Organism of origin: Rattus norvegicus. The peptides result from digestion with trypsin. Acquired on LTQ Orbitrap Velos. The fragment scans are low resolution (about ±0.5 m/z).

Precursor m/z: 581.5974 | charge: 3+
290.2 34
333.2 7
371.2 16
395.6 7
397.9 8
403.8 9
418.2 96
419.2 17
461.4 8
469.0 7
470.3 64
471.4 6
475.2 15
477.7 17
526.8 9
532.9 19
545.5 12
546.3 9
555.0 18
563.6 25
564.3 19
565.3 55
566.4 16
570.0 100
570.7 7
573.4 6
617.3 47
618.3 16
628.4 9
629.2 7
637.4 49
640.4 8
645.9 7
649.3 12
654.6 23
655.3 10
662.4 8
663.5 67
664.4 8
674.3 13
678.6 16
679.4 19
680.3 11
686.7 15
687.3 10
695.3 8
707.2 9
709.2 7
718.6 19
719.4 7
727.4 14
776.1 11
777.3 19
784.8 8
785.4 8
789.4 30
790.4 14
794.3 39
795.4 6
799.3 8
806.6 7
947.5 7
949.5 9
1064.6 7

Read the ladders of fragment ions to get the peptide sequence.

The precursor appears at m/z 581.5974 with charge 3+; its neutral mass is 1741.770 Da.

y fragments, read from the C-terminus, starting with one water and one proton (19.018):
y2 290.2: +271.2 = maybe D + R; order not shown
y3 418.2: +128.0 = K/Q
y4 565.3: +147.1 = F
y5 679.4: +114.1 = N
y6 794.3: +114.9 = D
From the final y ion to the full peptide (MH+): 948.5 = an unresolved gap

Beginning at a proton (1.007), read the b ions from the N-terminus:
b? 371.2: +370.2 = an unresolved gap
b? 470.3: +99.1 = V
b? 617.3: +147.0 = F
b? 674.3: +57.0 = G
b? 789.4: +115.1 = D
b? 949.5: +160.1 = C(+57.02)
b? 1064.6: +115.1 = D

Together the steps give <370.2>VFGDC[Carbamidomethyl]DNF(K/Q)<271.2>, with each open stretch written as its mass.

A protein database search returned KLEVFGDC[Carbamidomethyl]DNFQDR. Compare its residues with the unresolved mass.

The gap of 370.2 is KLE, calculated 370.222.
The gap of 271.2 is DR, calculated 271.128.
The peptide's calculated mass is 1741.773 Da.

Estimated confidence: 99%
Peaks accounted for: y2 = 290.2, b3 = 371.2, y6^2 = 397.9, y3 = 418.2, y3 13C = 419.2, b4 = 470.3, b4 13C = 471.4, b8^2 = 475.2, y7^2 = 477.7, b9^2 = 532.9, y9^2 = 563.6, y4 = 565.3, y4 13C = 566.4, b5 = 617.3, b5 13C = 618.3, y10^2 = 637.4, b11^2 = 663.5, b6 = 674.3, y5 = 679.4, y5 13C = 680.3, y11^2 = 686.7, b12^2 = 727.4, y6-NH3 = 777.3, b13^2 = 784.8, b7 = 789.4, b7 13C = 790.4, y6 = 794.3, y6 13C = 795.4, b8 = 949.5, b9 = 1064.6